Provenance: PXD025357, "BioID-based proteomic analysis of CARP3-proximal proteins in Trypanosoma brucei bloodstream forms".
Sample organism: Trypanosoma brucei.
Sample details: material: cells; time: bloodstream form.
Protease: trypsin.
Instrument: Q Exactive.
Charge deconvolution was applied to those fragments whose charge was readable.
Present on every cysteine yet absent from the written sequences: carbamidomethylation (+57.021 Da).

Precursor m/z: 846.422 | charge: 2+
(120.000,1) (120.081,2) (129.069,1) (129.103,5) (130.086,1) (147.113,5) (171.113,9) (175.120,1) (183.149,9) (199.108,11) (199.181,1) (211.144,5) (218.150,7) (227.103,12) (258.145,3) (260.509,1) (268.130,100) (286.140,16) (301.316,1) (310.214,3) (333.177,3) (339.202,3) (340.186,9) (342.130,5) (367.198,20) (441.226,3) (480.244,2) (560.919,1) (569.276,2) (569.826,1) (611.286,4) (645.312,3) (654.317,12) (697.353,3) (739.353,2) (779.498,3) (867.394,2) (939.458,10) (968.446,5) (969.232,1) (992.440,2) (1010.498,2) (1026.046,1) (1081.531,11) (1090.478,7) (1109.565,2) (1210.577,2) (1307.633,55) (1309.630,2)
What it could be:
1. [Formyl]-GLSVPELTQQMFDAK [60%]
2. GLS[Formyl]VPELTQQMFDAK [25%]
Protein: Tubulin beta chain (TB927.1.2330, Q4GYY6)
Species: Trypanosoma brucei
Measured neutral mass: 1690.829 Da
Fragment annotation (first sequence):
(120.000,1) [unknown] (120.081,2) [imm F] (129.069,1) [unknown] (129.103,5) [y1-H2O] (130.086,1) [y1-NH3] (147.113,5) [y1] (171.113,9) [a2] (175.120,1) [unknown] (183.149,9) [unknown] (199.108,11) [b2] (199.181,1) [unknown] (211.144,5) [unknown] (218.150,7) [y2] (227.103,12) [internal PE] (258.145,3) [a3] (260.509,1) [unknown] (268.130,100) [b3-H2O] (286.140,16) [b3] (301.316,1) [unknown] (310.214,3) [unknown] (333.177,3) [y3] (339.202,3) [unknown] (340.186,9) [internal PEL] (342.130,5) [unknown] (367.198,20) [b4-H2O] (441.226,3) [unknown] (480.244,2) [y4] (560.919,1) [unknown] (569.276,2) [unknown] (569.826,1) [unknown] (611.286,4) [y5] (645.312,3) [y11-H2O++] (654.317,12) [y11++] (697.353,3) [internal PELTQQ] (739.353,2) [y6] (779.498,3) [unknown] (867.394,2) [y7] (939.458,10) [unknown] (968.446,5) [y8] (969.232,1) [unknown] (992.440,2) [unknown] (1010.498,2) [unknown] (1026.046,1) [unknown] (1081.531,11) [unknown] (1090.478,7) [unknown] (1109.565,2) [unknown] (1210.577,2) [y10] (1307.633,55) [y11] (1309.630,2) [unknown]